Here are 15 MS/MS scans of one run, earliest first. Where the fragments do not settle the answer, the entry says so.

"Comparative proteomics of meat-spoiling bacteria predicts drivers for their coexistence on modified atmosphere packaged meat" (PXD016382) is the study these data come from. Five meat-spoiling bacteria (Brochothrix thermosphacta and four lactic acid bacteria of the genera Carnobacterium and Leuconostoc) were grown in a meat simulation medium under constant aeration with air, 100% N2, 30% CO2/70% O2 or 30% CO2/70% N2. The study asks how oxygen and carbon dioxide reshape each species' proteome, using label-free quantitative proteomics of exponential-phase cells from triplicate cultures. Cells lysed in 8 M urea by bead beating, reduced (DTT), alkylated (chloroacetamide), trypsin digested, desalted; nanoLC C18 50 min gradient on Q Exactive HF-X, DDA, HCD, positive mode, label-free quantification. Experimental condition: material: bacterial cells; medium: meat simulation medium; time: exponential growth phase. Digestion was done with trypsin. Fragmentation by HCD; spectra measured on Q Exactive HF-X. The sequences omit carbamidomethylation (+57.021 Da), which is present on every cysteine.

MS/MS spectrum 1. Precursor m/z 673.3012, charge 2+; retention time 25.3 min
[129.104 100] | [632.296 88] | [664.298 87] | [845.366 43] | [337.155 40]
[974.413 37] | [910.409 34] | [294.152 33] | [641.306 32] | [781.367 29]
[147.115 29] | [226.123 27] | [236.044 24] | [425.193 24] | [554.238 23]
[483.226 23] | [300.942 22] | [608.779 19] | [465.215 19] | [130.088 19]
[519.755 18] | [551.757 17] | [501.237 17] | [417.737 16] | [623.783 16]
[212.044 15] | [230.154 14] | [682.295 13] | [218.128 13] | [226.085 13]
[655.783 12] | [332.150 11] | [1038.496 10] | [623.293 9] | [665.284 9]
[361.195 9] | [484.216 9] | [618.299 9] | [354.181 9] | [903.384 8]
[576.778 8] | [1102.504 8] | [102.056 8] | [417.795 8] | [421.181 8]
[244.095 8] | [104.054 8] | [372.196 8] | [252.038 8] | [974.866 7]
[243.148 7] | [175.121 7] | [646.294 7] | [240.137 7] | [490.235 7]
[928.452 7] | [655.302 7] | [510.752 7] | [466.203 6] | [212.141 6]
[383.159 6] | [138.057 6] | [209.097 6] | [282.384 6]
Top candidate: ENKEYQEMM(ox)K
Confidence: 0.95
Annotated peaks: 147.115 [y1]; 294.152 [y2]; 425.193 [y3]; 554.238 [y4]; 682.295 [y5]; 845.366 [y6]; 974.413 [y7]; 1102.504 [y8]; 551.757 [y8^2]; 608.779 [y9^2]; 244.095 [b2]; 372.196 [b3]; 501.237 [b4]; 664.298 [b5]; 129.104 [y1-18]; 130.088 [y1-17]; 230.154 [y2-64]; 361.195 [y3-64]; 618.299 [y5-64]; 781.367 [y6-64]; 910.409 [y7-64]; 519.755 [y8-64^2]; 576.778 [y9-64^2]; 226.085 [b2-18]; 354.181 [b3-18]; 483.226 [b4-18]; 484.216 [b4-17]; 646.294 [b5-18]; 903.384 [b7-18]; 102.056 [a1]; 104.054 [imm(M)]

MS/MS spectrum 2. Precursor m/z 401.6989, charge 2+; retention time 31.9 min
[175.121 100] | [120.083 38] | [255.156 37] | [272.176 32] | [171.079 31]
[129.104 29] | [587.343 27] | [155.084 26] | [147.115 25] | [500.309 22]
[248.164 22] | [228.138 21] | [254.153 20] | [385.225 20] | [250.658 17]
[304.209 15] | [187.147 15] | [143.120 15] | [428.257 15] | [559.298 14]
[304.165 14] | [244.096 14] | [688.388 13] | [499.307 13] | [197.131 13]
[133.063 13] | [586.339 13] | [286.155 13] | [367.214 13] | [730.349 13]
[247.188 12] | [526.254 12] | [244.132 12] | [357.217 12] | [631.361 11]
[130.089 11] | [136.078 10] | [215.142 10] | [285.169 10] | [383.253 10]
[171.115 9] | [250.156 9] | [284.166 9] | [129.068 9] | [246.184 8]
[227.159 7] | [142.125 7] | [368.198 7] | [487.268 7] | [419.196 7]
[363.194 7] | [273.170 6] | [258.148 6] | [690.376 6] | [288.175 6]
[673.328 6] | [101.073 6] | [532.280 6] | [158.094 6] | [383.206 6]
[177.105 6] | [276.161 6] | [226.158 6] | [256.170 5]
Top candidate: AGFYDTK isolated at M+1
Confidence: 0.95
Annotated peaks: 147.115 [y1]; 248.164 [y2]; 363.194 [y3]; 526.254 [y4]; 673.328 [y5]; 730.349 [y6]; 129.068 [b2]; 129.104 [y1-18]; 130.089 [y1-17]; 101.073 [a2]; 120.083 [imm(F)]; 136.078 [imm(Y)]

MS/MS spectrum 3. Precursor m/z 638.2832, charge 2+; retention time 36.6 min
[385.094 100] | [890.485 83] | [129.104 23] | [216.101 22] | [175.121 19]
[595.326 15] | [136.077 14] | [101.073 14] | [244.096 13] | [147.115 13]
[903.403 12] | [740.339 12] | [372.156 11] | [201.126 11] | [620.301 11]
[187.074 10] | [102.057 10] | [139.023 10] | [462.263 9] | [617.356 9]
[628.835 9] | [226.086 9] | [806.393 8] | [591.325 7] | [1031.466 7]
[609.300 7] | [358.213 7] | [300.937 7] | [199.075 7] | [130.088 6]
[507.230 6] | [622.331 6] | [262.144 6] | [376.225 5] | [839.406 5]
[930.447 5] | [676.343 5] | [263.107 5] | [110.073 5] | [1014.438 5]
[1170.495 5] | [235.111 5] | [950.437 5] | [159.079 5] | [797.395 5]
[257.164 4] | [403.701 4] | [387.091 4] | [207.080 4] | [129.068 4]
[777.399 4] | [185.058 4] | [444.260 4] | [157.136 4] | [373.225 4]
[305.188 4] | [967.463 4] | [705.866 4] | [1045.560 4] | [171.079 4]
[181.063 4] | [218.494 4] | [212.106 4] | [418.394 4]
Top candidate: NEQYMM(ox)SLDK isolated at M+1
Confidence: 0.95
Annotated peaks: 147.115 [y1]; 262.144 [y2]; 462.263 [y4]; 609.300 [y5]; 740.339 [y6]; 903.403 [y7]; 1031.466 [y8]; 244.096 [b2]; 372.156 [b3]; 129.104 [y1-18]; 130.088 [y1-17]; 444.260 [y4-18]; 676.343 [y6-64]; 839.406 [y7-64]; 967.463 [y8-64]; 1014.438 [y8-17]; 507.230 [y8-18^2]; 226.086 [b2-18]; 216.101 [a2]; 101.073 [imm(Q)]; 102.057 [imm(E)]; 136.077 [imm(Y)]

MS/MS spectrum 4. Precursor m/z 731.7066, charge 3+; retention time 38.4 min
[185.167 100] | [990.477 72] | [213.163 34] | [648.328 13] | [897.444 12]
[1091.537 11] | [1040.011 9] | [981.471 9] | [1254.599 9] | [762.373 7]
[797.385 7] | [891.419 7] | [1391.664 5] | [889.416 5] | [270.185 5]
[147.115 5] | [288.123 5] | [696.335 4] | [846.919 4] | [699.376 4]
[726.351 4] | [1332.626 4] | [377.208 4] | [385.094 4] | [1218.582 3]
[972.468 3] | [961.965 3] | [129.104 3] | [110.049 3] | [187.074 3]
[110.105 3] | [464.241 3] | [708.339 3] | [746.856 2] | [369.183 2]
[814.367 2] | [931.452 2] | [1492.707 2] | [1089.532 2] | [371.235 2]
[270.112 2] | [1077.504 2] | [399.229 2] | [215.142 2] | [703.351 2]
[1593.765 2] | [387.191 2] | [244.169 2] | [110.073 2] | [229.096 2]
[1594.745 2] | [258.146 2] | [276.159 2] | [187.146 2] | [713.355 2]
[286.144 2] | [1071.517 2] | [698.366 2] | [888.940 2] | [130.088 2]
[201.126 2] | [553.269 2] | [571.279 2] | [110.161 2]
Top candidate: LVGETVTTHYTVENPSSTEK isolated at M+1
Confidence: 0.99
Annotated peaks: 147.115 [y1]; 276.159 [y2]; 377.208 [y3]; 464.241 [y4]; 648.328 [y6]; 762.373 [y7]; 891.419 [y8]; 1091.537 [y10]; 1254.599 [y11]; 1391.664 [y12]; 696.335 [y12^2]; 1492.707 [y13]; 746.856 [y13^2]; 1593.765 [y14]; 797.385 [y14^2]; 846.919 [y15^2]; 897.444 [y16^2]; 961.965 [y17^2]; 1040.011 [y19^2]; 213.163 [b2]; 270.185 [b3]; 399.229 [b4]; 129.104 [y1-18]; 130.088 [y1-17]; 258.146 [y2-18]; 972.468 [y9-18]; 981.471 [y18-18^2]; 185.167 [a2]; 371.235 [a4]; 187.074 [internal-GE]; 201.126 [internal-TV]; 270.112 [internal-GET-18]; 286.144 [internal-VGE]; 288.123 [internal-GET]; 387.191 [internal-VGET]; 110.073 [imm(H)]

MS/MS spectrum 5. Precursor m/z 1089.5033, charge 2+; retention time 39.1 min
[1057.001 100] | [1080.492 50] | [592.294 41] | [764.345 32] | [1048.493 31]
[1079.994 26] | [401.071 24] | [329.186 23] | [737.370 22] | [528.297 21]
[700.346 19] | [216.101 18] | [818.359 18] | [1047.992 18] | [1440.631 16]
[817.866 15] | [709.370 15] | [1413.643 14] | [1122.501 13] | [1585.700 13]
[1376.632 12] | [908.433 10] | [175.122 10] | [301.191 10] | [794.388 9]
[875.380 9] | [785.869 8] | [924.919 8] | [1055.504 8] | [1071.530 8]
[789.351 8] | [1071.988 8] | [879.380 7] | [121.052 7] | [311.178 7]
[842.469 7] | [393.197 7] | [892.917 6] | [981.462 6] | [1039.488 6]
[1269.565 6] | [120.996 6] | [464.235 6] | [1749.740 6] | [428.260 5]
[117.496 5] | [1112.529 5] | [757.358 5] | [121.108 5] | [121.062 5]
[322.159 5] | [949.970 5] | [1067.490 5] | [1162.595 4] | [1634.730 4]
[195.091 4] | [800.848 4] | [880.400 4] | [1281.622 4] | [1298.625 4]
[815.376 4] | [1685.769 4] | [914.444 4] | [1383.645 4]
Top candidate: NTLVDGHGNFGSVDGDGAAAM(ox)R isolated at M+1
Confidence: 0.99
Annotated peaks: 175.122 [y1]; 322.159 [y2]; 393.197 [y3]; 464.235 [y4]; 592.294 [y6]; 764.345 [y8]; 879.380 [y9]; 1122.501 [y12]; 1269.565 [y13]; 1440.631 [y15]; 789.351 [y16^2]; 1634.730 [y17]; 817.866 [y17^2]; 1749.740 [y18]; 875.380 [y18^2]; 924.919 [y19^2]; 981.462 [y20^2]; 216.101 [b2]; 329.186 [b3]; 428.260 [b4]; 737.370 [b7]; 794.388 [b8]; 908.433 [b9]; 1055.504 [b10]; 1112.529 [b11]; 1298.625 [b13]; 1413.643 [b14]; 1585.700 [b16]; 892.917 [b19^2]; 528.297 [y6-64]; 700.346 [y8-64]; 815.376 [y9-64]; 914.444 [y10-64]; 1376.632 [y15-64]; 757.358 [y16-64^2]; 785.869 [y17-64^2]; 311.178 [b3-18]; 1281.622 [b13-17]; 301.191 [a3]; 709.370 [a7]; 1057.001 [precursor-64^2]; 1079.994 [precursor-18^2]; 1080.492 [precursor-17^2]; 195.091 [internal-GH]

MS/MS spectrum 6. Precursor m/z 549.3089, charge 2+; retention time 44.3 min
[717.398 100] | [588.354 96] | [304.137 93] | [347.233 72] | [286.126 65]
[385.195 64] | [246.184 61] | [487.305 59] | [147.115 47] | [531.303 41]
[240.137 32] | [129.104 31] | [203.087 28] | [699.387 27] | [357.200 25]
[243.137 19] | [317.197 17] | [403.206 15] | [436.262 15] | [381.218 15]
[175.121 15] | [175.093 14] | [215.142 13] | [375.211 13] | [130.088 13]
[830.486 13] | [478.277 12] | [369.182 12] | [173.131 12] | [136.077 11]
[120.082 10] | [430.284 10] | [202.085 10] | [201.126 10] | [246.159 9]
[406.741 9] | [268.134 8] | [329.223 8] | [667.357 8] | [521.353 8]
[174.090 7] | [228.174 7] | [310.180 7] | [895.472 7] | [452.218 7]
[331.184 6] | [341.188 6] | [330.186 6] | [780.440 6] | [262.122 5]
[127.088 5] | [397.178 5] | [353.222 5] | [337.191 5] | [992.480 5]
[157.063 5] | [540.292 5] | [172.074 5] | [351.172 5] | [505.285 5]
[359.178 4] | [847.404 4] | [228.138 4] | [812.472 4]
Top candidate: N(-nh3)GIIETGLAAR
Confidence: 0.55
Lower-ranked matches: another sequence or form, probability 0.45
Annotated peaks: 175.121 [y1]; 246.159 [y2]; 317.197 [y3]; 430.284 [y4]; 487.305 [y5]; 588.354 [y6]; 717.398 [y7]; 830.486 [y8]; 268.134 [b3]; 381.218 [b4]; 699.387 [y7-18]; 812.472 [y8-18]; 406.741 [y8-18^2]; 240.137 [a3]; 353.222 [a4]

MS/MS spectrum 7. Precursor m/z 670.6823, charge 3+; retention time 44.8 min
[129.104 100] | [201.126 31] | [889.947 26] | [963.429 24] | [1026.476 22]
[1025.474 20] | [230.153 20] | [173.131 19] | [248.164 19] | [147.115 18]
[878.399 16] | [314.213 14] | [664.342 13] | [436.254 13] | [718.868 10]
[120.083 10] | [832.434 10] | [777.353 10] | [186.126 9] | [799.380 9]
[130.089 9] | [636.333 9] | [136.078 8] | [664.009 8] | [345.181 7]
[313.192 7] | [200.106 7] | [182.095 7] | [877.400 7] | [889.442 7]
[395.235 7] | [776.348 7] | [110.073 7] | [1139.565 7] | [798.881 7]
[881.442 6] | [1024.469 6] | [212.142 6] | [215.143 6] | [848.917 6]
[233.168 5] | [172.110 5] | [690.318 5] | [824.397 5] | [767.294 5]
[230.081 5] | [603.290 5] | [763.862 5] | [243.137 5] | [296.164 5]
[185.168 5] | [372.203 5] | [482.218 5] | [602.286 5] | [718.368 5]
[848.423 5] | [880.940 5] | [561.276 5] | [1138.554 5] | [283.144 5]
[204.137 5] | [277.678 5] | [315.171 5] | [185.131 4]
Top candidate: QAIVAYVDGKPVGCGCWK isolated at M+2
Confidence: 0.90
Annotated peaks: 147.115 [y1]; 963.429 [y8]; 482.218 [y8^2]; 798.881 [y14^2]; 848.423 [y15^2]; 200.106 [b2]; 313.192 [b3]; 129.104 [y1-18]; 130.089 [y1-17]; 182.095 [b2-18]; 296.164 [b3-17]; 395.235 [b4-17]; 172.110 [a2]; 664.009 [precursor-18^3]; 136.078 [imm(Y)]; 664.342 [precursor-18^3 isotope]; 799.380 [y14^2 isotope]; 848.917 [y15^2 isotope]

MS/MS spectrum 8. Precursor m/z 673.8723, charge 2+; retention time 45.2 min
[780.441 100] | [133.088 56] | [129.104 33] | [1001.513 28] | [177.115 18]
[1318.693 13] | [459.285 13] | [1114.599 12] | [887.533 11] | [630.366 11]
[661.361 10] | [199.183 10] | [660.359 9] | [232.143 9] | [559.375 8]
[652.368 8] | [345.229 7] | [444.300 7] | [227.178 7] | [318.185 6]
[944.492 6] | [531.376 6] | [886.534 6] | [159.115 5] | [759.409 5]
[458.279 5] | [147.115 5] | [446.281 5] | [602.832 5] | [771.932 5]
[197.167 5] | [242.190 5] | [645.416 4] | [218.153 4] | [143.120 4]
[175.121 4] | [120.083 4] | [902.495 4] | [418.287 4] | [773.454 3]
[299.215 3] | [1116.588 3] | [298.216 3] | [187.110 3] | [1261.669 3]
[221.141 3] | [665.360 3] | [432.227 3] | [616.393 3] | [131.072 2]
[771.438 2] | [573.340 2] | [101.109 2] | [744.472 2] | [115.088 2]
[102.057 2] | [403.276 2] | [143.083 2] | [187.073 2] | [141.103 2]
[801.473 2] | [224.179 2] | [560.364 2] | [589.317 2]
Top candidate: (carb)-VSSKEEIEALAK
Confidence: 0.40
Lower-ranked matches: another sequence or form, probability 0.60
Annotated peaks: 147.115 [y1]; 218.153 [y2]; 773.454 [y7]; 902.495 [y8]; 602.832 [y11^2]; 143.083 [b1]; 129.104 [y1-18]; 115.088 [a1]; 665.360 [precursor-17^2]; 101.109 [imm(K)]; 102.057 [imm(E)]

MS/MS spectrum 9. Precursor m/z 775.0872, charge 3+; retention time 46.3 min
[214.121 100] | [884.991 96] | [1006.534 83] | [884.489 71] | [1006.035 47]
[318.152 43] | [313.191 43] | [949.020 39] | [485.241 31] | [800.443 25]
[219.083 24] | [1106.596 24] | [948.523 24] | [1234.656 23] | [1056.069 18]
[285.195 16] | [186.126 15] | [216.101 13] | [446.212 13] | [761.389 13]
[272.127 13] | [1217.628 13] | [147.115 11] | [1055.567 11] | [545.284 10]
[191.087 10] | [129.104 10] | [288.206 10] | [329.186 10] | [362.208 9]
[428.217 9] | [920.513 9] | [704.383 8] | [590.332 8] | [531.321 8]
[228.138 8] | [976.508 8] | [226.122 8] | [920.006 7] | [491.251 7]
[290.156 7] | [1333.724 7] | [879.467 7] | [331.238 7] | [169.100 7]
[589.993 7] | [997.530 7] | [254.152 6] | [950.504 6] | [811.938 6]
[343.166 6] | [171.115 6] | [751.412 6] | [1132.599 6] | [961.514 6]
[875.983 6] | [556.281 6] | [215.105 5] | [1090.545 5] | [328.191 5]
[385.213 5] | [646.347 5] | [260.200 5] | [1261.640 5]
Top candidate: (carb)-GLVDGAPAPIKEGVSKDDAEALK
Confidence: 0.85
Lower-ranked matches: another sequence or form, probability 0.15
Annotated peaks: 147.115 [y1]; 260.200 [y2]; 331.238 [y3]; 531.321 [y5]; 646.347 [y6]; 976.508 [y9]; 1132.599 [y11]; 1261.640 [y12]; 800.443 [y15^2]; 884.489 [y17^2]; 920.006 [y18^2]; 948.523 [y19^2]; 1006.035 [y20^2]; 1055.567 [y21^2]; 214.121 [b2]; 313.191 [b3]; 428.217 [b4]; 485.241 [b5]; 556.281 [b6]; 129.104 [y1-18]; 875.983 [y17-17^2]; 186.126 [a2]; 285.195 [a3]; 169.100 [internal-AP]; 215.105 [internal-VD]; 226.122 [internal-GAP]; 272.127 [internal-VDG]; 328.191 [internal-LVD]; 343.166 [internal-VDGA]; 385.213 [internal-LVDG]; 884.991 [y17^2 isotope]; 920.513 [y18^2 isotope]; 949.020 [y19^2 isotope]; 1006.534 [y20^2 isotope]; 1056.069 [y21^2 isotope]

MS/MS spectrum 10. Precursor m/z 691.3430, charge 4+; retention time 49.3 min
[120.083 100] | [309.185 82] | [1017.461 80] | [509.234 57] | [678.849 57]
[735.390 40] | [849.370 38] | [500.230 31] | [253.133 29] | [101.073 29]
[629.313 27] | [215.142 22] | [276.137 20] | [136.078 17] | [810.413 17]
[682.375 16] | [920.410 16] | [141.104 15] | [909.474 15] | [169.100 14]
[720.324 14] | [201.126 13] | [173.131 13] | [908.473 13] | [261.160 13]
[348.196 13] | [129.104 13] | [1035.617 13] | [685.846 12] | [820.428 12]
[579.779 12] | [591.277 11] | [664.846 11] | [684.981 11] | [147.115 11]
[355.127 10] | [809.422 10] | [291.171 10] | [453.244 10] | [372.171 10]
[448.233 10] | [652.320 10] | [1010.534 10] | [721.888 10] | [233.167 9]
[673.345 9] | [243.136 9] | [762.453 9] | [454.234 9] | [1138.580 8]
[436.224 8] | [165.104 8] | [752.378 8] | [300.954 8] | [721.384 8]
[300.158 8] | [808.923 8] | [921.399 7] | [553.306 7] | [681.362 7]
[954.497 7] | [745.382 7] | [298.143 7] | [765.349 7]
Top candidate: FSHQPGKDNFVVLFQPAEENESGGK isolated at M+1
Confidence: 0.70
Lower-ranked matches: FSHQPGKDNFVVLFQ(deam)PAEENESGGK, probability 0.30
Annotated peaks (best match): 147.115 [y1]; 261.160 [y3]; 348.196 [y4]; 591.277 [y6]; 720.324 [y7]; 849.370 [y8]; 920.410 [y9]; 1017.461 [y10]; 509.234 [y10^2]; 372.171 [b3]; 500.230 [b4]; 579.779 [b10^2]; 629.313 [b11^2]; 678.849 [b12^2]; 735.390 [b13^2]; 808.923 [b14^2]; 129.104 [y1-18]; 141.104 [internal-PA-28]; 169.100 [internal-PA]; 276.137 [internal-FQ]; 298.143 [internal-PAE]; 101.073 [imm(Q)]; 120.083 [imm(F)]; 809.422 [b14^2 isotope]

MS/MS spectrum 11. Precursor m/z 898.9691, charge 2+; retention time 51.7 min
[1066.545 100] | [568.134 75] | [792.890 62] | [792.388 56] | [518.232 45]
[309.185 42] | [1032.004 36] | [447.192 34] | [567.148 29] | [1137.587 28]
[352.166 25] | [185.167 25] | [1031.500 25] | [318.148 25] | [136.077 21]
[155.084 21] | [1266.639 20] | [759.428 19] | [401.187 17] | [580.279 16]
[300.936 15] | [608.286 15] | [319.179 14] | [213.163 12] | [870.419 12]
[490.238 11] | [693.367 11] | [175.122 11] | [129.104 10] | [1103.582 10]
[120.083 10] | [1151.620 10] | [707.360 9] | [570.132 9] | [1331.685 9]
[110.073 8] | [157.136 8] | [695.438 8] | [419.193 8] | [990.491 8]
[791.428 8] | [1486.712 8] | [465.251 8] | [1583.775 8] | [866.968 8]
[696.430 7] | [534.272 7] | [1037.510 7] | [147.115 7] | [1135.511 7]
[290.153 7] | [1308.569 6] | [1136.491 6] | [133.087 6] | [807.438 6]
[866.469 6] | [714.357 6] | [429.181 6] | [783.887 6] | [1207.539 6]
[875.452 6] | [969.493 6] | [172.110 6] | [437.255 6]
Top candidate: VDHLDIIDDPNIM(ox)IR isolated at M+2
Confidence: 0.60
Lower-ranked matches: another sequence or form, probability 0.40
Annotated peaks: 175.122 [y1]; 759.428 [y6]; 352.166 [b3]; 465.251 [b4]; 580.279 [b5]; 693.367 [b6]; 437.255 [a4]; 110.073 [imm(H)]

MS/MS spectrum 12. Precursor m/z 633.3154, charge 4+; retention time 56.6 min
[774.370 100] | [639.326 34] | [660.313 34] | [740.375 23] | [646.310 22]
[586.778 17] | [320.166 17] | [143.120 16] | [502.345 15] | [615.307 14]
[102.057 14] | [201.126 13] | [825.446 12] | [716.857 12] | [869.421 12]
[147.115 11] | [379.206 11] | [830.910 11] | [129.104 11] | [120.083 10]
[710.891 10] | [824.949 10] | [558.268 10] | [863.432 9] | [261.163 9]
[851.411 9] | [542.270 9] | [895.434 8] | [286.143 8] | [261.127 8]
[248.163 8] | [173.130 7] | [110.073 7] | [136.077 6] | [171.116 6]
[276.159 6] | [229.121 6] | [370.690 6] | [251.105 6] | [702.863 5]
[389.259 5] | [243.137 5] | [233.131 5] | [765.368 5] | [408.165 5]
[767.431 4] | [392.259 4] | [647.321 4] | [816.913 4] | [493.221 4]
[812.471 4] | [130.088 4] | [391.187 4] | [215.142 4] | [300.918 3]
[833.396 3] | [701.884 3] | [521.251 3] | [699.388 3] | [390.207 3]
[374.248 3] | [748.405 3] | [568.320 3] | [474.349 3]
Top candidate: SIRDYLDHDGFIDIETPYMTK isolated at M+1
Confidence: 0.99
Annotated peaks: 147.115 [y1]; 248.163 [y2]; 379.206 [y3]; 542.270 [y4]; 639.326 [y5]; 320.166 [y5^2]; 740.375 [y6]; 370.690 [y6^2]; 869.421 [y7]; 765.368 [y13^2]; 201.126 [b2]; 748.405 [b6]; 863.432 [b7]; 558.268 [b9^2]; 586.778 [b10^2]; 660.313 [b11^2]; 716.857 [b12^2]; 774.370 [b13^2]; 830.910 [b14^2]; 895.434 [b15^2]; 129.104 [y1-18]; 130.088 [y1-17]; 851.411 [y7-18]; 173.130 [a2]; 215.142 [internal-IE-28]; 229.121 [internal-LD]; 233.131 [internal-PY-28]; 243.137 [internal-IE]; 261.127 [internal-PY]; 261.163 [internal-FI]; 493.221 [internal-TPYM]; 102.057 [imm(E)]; 110.073 [imm(H)]; 120.083 [imm(F)]; 136.077 [imm(Y)]

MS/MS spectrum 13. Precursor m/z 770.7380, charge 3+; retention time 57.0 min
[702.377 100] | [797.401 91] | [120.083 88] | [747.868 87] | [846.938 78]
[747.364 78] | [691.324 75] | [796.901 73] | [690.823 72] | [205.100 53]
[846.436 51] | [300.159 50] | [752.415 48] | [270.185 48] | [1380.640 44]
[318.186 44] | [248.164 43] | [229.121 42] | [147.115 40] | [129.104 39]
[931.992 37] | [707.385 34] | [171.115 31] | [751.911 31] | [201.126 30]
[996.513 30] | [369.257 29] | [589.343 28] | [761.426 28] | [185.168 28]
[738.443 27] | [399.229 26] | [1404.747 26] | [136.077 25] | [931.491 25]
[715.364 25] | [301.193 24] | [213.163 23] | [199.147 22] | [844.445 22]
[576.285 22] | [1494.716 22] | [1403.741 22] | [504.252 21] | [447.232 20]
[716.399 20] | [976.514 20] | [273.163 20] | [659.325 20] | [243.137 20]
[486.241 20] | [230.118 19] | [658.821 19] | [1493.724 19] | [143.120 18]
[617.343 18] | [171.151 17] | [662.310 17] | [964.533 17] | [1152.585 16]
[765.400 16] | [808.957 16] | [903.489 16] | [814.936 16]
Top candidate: FGIEGLVVIGGDGSYHGAM(ox)ALTK isolated at M+2
Confidence: 0.99
Annotated peaks: 147.115 [y1]; 248.164 [y2]; 707.385 [y7]; 844.445 [y8]; 576.285 [y11^2]; 662.310 [y13^2]; 1380.640 [y14]; 690.823 [y14^2]; 1493.724 [y15]; 747.364 [y15^2]; 796.901 [y16^2]; 846.436 [y17^2]; 931.491 [y19^2]; 205.100 [b2]; 318.186 [b3]; 447.232 [b4]; 504.252 [b5]; 617.343 [b6]; 129.104 [y1-18]; 658.821 [y14-64^2]; 715.364 [y15-64^2]; 486.241 [b5-18]; 589.343 [a6]; 270.185 [internal-GLV]; 300.159 [internal-GIE]; 369.257 [internal-GLVV]; 399.229 [internal-EGLV]; 120.083 [imm(F)]; 136.077 [imm(Y)]; 659.325 [y14-64^2 isotope]; 691.324 [y14^2 isotope]; 747.868 [y15^2 isotope]; 797.401 [y16^2 isotope]; 846.938 [y17^2 isotope]; 931.992 [y19^2 isotope]; 1494.716 [y15 isotope]

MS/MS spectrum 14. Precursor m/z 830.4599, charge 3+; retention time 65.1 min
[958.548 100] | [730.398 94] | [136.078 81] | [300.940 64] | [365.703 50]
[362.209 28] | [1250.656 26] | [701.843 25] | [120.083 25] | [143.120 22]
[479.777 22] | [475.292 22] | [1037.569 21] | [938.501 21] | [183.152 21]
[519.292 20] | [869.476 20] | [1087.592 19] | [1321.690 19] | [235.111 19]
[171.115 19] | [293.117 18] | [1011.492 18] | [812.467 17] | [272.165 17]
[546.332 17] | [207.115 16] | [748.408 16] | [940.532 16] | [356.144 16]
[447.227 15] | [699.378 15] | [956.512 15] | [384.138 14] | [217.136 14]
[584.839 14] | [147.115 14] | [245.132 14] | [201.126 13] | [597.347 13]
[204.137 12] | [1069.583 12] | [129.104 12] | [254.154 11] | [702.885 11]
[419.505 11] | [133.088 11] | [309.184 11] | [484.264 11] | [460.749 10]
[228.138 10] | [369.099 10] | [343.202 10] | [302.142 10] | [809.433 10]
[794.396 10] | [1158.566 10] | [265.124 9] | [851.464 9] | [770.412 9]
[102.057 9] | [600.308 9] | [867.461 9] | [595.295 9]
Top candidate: GLTAEQVAVSVIAYEPIW(ox)AIGTGK
Confidence: 0.75
Lower-ranked matches: another sequence or form, probability 0.25
Annotated peaks: 147.115 [y1]; 204.137 [y2]; 362.209 [y4]; 475.292 [y5]; 546.332 [y6]; 748.408 [y7]; 958.548 [y9]; 479.777 [y9^2]; 1087.592 [y10]; 1250.656 [y11]; 1321.690 [y12]; 171.115 [b2]; 272.165 [b3]; 343.202 [b4]; 600.308 [b6]; 699.378 [b7]; 770.412 [b8]; 869.476 [b9]; 956.512 [b10]; 129.104 [y1-18]; 730.398 [y7-18]; 365.703 [y7-18^2]; 940.532 [y9-18]; 1069.583 [y10-18]; 254.154 [b3-18]; 851.464 [b9-18]; 938.501 [b10-18]; 1037.569 [b11-18]; 143.120 [a2]; 207.115 [internal-AY-28]; 228.138 [internal-QV]; 235.111 [internal-AY]; 265.124 [internal-YE-28]; 293.117 [internal-YE]; 484.264 [internal-PIW(ox)A]; 597.347 [internal-PIW(ox)AI]; 102.057 [imm(E)]; 136.078 [imm(Y)]

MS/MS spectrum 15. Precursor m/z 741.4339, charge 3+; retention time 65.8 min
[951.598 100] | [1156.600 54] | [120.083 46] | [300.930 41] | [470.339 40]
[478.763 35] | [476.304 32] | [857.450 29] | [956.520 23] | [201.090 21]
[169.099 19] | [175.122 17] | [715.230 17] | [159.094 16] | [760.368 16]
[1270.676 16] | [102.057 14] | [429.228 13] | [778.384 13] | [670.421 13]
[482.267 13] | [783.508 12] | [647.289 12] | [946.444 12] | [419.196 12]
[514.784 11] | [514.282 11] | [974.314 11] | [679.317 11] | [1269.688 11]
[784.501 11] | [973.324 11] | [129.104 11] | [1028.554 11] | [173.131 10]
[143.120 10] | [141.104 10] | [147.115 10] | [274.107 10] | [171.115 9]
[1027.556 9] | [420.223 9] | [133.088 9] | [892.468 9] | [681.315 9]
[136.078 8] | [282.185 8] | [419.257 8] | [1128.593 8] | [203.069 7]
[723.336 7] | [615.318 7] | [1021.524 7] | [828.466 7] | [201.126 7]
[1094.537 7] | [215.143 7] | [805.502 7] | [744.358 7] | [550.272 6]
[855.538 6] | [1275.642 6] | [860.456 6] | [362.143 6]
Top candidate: REELESLVAEIPAIAEPLIK isolated at M+2
Confidence: 0.98
Annotated peaks: 147.115 [y1]; 470.339 [y4]; 670.421 [y6]; 783.508 [y7]; 951.598 [y9]; 476.304 [y9^2]; 744.358 [b6]; 857.450 [b7]; 429.228 [b7^2]; 956.520 [b8]; 478.763 [b8^2]; 1027.556 [b9]; 514.282 [b9^2]; 1156.600 [b10]; 1269.688 [b11]; 129.104 [y1-18]; 420.223 [b7-18^2]; 141.104 [internal-PA-28]; 143.120 [internal-VA-28]; 169.099 [internal-PA]; 171.115 [internal-VA]; 173.131 [internal-SL-28]; 201.090 [internal-AE]; 201.126 [internal-SL]; 282.185 [internal-IPA]; 482.267 [internal-PAIAE]; 102.057 [imm(E)]; 514.784 [b9^2 isotope]; 1028.554 [b9 isotope]